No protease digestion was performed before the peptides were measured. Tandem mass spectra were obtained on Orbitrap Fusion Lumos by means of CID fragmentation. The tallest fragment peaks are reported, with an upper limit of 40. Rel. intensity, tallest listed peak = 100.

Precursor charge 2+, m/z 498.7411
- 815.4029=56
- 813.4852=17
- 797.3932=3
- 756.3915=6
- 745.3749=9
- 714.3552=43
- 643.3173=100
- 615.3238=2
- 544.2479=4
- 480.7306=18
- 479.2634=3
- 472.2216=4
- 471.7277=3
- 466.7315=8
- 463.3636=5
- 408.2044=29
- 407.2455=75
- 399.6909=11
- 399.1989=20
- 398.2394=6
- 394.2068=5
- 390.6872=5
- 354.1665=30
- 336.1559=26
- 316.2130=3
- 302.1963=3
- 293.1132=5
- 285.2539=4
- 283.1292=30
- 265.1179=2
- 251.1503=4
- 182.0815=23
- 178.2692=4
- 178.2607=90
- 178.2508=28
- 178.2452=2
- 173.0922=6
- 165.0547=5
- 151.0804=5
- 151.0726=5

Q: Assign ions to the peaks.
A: [(182.0815, "y1"), (283.1292, "y2"), (354.1665, "y3"), (544.2479, "b5"), (643.3173, "b6"), (714.3552, "b7"), (815.4029, "b8"), (408.2044, "b8^2"), (265.1179, "y2-H2O"), (336.1559, "y3-H2O"), (797.3932, "b8-H2O"), (399.1989, "b8-H2O^2"), (399.6909, "b8-NH3^2"), (615.3238, "a6"), (173.0922, "internal AT")]

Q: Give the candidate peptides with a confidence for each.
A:
  SRNEGVATY	99%

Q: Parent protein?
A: Catenin beta-1 (CTNNB1, P35222), residues 646 to 654.